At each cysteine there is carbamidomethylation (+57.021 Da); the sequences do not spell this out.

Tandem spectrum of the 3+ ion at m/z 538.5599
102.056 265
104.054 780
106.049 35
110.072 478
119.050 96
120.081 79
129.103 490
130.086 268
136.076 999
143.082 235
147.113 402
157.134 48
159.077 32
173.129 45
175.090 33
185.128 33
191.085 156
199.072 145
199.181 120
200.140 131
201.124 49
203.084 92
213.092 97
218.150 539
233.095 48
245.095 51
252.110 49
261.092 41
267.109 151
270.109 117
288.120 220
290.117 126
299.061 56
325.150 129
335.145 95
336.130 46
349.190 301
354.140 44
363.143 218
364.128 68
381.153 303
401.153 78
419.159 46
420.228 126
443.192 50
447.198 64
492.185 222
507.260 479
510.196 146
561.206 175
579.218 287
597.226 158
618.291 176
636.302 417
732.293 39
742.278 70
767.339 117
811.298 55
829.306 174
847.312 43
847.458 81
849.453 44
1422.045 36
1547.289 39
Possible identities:
1. ENHESYSMESAMAK - 99%
Modified residues: none
Formula: C65H100N18O26S2
Precursor mass error: +5.0 ppm
Bond coverage: 10 of 13
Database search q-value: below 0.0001
Protein match: Cyclohex-1-ene-1-carbonyl-CoA dehydrogenase (FUT82_13575, A0A0B7GZ80)
Protein positions: 307-320
Observed mass: 1612.658 Da
Stretches of unproven order: E1-H3, Y6-S7
Annotation: 136.076 (Y immonium); 104.054 (M immonium); 218.150 (y2); 129.103 (y1-H2O); 507.260 (y5); 110.072 (H immonium); 636.302 (y6); 147.113 (y1); 381.153 (b3); 349.190 (y3); 579.218 (b5-H2O); 130.086 (y1-NH3); 102.056 (a1); 492.185 (b4-H2O); 288.120 (internal-ESA); 363.143 (b3-H2O); 618.291 (y6-H2O); 829.306 (b7-H2O); 597.226 (b5); 267.109 (internal-HE); 510.196 (b4); 200.140 (y2-H2O); 420.228 (y4); 290.117 (internal-SAM); 767.339 (y7); 270.109 (internal-ESA-H2O); 203.084 (internal-AM); 742.278 (b6-H2O); 364.128 (b3-NH3); 201.124 (y2-NH3); 252.110 (internal-NH); 233.095 (internal-ME-CO); 419.159 (internal-MESA); 336.130 (internal-HES-H2O); 354.140 (internal-HES); 261.092 (internal-ME); 175.090 (internal-AM-CO); 159.077 (internal-SA)

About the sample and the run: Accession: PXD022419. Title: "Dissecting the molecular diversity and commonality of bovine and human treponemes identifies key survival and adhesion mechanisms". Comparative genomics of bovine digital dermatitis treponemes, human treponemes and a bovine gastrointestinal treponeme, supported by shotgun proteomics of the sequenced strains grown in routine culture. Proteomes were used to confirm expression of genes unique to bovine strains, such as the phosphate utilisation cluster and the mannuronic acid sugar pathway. The protease here was trypsin. Instrument: Q Exactive.